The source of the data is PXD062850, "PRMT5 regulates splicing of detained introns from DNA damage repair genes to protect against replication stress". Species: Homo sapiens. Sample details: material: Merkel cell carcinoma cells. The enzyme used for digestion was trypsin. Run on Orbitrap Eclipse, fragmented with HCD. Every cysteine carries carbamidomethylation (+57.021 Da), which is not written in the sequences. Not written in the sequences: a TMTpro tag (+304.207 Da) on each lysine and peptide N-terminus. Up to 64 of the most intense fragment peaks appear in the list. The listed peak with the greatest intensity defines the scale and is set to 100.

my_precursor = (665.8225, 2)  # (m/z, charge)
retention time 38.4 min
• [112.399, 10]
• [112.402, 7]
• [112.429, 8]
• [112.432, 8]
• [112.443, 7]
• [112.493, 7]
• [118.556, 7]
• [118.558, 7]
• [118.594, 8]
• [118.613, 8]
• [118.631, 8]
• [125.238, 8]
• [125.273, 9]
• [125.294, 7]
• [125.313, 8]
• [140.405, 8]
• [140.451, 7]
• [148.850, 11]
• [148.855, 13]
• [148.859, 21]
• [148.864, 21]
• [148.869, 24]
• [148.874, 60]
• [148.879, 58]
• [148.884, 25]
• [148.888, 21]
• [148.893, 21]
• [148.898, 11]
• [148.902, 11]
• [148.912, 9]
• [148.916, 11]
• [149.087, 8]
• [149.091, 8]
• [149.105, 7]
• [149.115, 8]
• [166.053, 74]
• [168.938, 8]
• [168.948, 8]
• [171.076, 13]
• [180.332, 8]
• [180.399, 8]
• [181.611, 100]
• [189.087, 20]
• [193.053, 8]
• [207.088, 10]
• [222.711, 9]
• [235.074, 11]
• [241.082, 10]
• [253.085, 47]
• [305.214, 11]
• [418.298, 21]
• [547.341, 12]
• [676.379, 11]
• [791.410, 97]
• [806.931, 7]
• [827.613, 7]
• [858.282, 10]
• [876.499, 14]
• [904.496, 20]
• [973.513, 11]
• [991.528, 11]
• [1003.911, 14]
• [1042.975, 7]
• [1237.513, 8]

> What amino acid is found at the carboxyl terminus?
Methionine, i.e. M.

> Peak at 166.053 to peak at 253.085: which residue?
The match is serine (S): gap 87.032, residue mass 87.032.

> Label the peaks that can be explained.
| m/z | ion |
|---|---|
| 791.410 | b4 |
| 166.053 | y1 |
| 253.085 | y2 |
| 418.298 | b1 |
| 904.496 | b5 |
| 189.087 | y2-CH4SO |
| 876.499 | a5 |
| 547.341 | b2 |
| 991.528 | b6 |
| 305.214 | tag ion |
| 676.379 | b3 |
| 235.074 | y2-H2O |
| 973.513 | b6-H2O |

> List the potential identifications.
LEEDISSSM[Oxidation]
Match probability: 0.99

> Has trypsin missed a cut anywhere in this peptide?
Missed sites: 0.

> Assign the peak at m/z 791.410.
Assignment for m/z 791.410: b4, i.e. the first 4 residues (LEED), charge 1+.

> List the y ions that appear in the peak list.
y1 and y2.